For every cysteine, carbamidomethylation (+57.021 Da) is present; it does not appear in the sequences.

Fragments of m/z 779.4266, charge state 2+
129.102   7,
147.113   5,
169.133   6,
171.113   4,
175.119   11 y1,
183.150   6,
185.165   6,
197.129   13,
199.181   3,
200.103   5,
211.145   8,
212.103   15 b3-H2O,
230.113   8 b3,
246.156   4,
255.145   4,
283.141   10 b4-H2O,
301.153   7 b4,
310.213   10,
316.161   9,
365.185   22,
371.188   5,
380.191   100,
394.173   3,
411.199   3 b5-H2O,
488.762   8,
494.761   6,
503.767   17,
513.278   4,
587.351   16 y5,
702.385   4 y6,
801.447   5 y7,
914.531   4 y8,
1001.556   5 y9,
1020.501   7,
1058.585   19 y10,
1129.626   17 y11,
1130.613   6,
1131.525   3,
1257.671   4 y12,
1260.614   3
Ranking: {"AGTAQAGSLVDGELLR": 0.99}
PTMs: none
Elemental formula: C65H112N20O24
Calculated monoisotopic mass: 1556.8158 Da
Intensity explained: 32%
Source protein: GRIP1 associated protein 1 (GRIPAP1, A0ABI7W379)
Location: 124-139
Organism: Felis catus
Precursor neutral mass: 1556.839 Da
Stretches of unproven order: A1-T3, G12-L15

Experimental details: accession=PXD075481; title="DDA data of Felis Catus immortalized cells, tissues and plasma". Sample species: Felis catus. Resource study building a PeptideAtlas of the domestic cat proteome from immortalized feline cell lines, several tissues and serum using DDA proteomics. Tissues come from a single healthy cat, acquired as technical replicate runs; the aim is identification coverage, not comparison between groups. The sample: material: brain tissue; health: healthy. The digest was prepared with trypsin. Spectra from Q Exactive HF, fragmentation method HCD.